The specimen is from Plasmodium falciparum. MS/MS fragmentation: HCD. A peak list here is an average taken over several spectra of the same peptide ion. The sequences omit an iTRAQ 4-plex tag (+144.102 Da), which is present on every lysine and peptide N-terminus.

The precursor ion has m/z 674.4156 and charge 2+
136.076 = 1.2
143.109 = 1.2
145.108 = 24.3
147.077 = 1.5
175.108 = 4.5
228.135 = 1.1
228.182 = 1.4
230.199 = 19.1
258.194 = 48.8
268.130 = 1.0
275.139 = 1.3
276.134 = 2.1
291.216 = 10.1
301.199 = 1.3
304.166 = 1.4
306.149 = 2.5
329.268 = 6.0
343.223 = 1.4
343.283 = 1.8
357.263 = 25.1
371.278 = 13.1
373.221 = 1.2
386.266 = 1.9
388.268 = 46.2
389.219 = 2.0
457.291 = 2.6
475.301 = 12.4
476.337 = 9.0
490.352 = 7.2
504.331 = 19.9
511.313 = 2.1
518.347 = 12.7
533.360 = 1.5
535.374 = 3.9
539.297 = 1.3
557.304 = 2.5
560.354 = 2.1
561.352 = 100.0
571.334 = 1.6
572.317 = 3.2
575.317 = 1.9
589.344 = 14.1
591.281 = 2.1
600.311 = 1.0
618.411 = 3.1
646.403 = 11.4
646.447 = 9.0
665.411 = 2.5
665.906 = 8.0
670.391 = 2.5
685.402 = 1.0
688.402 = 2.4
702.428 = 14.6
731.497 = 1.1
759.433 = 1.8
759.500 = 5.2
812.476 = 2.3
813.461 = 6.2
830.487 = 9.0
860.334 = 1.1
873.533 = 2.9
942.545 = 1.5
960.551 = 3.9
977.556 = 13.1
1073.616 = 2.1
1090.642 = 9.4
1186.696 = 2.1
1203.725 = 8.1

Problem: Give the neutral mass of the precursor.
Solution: Applying (m/z − 1.00728) × 2 yields 1346.817 Da.

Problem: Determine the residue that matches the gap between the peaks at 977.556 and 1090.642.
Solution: A residue mass of 113.084, that of leucine or isoleucine (L/I), matches the observed gap of 113.086.

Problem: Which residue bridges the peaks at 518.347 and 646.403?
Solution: It works out to 128.056, which fits glutamine (Q) (residue mass 128.059).

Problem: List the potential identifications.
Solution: LLFQLNSPK
ID confidence: firm
Also possible: none

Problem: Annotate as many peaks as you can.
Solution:
y1+ 291.216
y2+ 388.268
y3+ 475.301
y4+ 589.344
y5+ 702.428
y6+ 830.487
y7+ 977.556
y8+ 1090.642
b1+ 258.194
b2+ 371.278
b3+ 518.347
b4+ 646.403
b6+ 873.533
y3-H2O+ 457.291
y4-H2O+ 571.334
y4-NH3+ 572.317
y5-NH3+ 685.402
y6-H2O+ 812.476
y6-NH3+ 813.461
y8-NH3+ 1073.616
a1+ 230.199
a2+ 343.283
a3+ 490.352
a4+ 618.411
parent-H2O++ 665.411
parent-NH3++ 665.906
internal LN 228.135
internal FQ 276.134
internal LFQ 389.219
intact tag 145.108